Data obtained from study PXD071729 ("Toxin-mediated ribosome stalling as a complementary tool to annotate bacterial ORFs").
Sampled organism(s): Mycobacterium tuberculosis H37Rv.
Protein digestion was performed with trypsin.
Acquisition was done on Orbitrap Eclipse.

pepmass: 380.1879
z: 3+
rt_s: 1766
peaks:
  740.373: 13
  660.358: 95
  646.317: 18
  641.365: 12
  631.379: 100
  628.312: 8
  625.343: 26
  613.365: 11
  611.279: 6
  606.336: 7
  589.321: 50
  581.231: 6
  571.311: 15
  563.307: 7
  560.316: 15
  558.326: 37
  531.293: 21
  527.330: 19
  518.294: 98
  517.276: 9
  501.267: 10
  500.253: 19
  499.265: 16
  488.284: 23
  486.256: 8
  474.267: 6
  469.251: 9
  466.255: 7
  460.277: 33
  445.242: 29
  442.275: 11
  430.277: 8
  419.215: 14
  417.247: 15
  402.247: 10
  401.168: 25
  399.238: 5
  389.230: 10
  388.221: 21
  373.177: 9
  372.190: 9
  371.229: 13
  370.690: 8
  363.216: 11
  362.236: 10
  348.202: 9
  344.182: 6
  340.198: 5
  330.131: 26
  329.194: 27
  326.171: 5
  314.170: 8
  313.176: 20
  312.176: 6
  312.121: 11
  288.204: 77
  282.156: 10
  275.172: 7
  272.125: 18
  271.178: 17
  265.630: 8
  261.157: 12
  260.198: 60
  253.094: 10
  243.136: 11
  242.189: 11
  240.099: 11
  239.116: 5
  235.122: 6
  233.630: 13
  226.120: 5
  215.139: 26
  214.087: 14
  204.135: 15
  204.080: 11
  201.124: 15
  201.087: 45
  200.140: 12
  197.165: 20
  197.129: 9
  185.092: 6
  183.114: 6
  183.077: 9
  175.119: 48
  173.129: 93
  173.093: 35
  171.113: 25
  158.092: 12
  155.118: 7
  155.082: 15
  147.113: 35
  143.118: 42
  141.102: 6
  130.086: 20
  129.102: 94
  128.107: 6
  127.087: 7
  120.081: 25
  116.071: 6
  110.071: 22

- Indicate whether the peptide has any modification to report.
  No, there is none to report.

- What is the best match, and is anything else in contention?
    AETPDHAELR | very strong, 99%

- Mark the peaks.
  Imm-H 110.071, y1-NH3 158.092, a2 173.093, y1 175.119, b2-H2O 183.077, b2 201.087, y2-NH3 271.178, y2 288.204, y5++ 313.176, y6++ 370.690, y3-H2O 399.238, y3 417.247, y7++ 419.215, y4 488.284, y5 625.343, y6 740.373
Likely also present: TVLGPSGK [z=2] - y1 147.113, b2 201.124, y2 204.135, b4 371.229, y4 388.221, y5 445.242, y6 558.326